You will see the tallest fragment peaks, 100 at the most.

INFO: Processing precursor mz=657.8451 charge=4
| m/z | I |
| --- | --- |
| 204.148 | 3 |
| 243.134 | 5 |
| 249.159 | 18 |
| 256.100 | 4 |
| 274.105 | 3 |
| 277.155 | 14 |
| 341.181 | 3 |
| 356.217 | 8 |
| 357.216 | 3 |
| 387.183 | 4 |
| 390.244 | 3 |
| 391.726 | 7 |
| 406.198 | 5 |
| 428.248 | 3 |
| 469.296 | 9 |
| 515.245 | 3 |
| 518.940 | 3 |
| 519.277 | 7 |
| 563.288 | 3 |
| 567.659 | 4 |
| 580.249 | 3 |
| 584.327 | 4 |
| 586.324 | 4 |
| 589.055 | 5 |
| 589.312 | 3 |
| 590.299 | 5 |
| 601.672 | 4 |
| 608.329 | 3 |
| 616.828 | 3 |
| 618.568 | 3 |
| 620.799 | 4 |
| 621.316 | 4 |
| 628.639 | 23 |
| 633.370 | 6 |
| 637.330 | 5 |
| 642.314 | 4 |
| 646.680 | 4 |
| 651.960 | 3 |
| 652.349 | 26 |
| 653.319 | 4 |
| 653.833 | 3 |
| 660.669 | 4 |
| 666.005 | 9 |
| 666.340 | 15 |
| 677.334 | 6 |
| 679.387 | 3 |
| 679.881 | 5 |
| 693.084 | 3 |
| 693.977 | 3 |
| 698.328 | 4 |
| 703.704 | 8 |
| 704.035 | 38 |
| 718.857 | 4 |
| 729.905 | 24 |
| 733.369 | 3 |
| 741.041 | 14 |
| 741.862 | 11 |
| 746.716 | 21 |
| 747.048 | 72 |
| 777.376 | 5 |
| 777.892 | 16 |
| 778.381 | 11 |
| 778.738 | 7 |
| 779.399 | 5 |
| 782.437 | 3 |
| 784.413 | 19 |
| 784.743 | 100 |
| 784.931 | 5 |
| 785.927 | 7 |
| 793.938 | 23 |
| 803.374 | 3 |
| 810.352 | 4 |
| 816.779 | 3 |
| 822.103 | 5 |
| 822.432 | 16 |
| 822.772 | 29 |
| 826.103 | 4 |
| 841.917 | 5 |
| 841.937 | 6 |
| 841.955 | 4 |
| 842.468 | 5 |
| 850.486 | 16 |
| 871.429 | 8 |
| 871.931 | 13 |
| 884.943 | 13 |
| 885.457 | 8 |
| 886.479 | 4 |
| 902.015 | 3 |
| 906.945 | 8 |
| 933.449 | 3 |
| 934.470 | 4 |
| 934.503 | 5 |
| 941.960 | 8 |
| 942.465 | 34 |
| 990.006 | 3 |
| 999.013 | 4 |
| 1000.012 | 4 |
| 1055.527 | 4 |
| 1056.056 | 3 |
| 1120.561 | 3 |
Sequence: YLIELIN(deam)SKAEIDDIDHLSNRR - probable; YLIELINSKAEIDDIDHLSNRR isolated at M+1 - unlikely
Either deamidation, or the instrument picked a heavier isotope.
PTMs: deamidation on N7; Elemental formula: C114H186N32O39; Theoretical neutral mass: 2627.3555 Da; Mass error: -1.6 ppm; Matched intensity: 52%; Bond coverage: 13 of 21; Measured neutral mass: 2627.351 Da
Interpreted peaks for the first candidate:
int IE 243.134
a2+ 249.159
b2+ 277.155
int LIE 356.217
b3+ 390.244
y6++ 391.726
int LIEL 469.296
b4+ 519.277
y9++ 563.288
y15+++ 590.299
y10++ 620.799
y16+++ 628.639
y17+++ 666.340
y11++ 677.334
y18+++ 704.035
y12-NH3++ 733.369
y12++ 741.862
y19+++ 747.048
y13++ 777.376
y6+ 782.437
y20+++ 784.743
y21+++ 822.432
y21+++ isotope 822.772
b7-H2O+ 842.468
y15++ 884.943
y16-H2O++ 933.449
y16++ 942.465
y17-H2O++ 990.006
y17++ 999.013
y18++ 1055.527

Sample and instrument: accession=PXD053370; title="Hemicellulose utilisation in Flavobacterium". This one is from Flavobacterium sp. F52. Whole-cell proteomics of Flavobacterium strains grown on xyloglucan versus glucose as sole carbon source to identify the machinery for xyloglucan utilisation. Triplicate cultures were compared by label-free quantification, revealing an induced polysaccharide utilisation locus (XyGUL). Sample conditions: strain: DSM2064 (UW101); material: whole cells; medium: minimal A medium with glucose. The peptides result from digestion with trypsin. Which instrument? Orbitrap Fusion.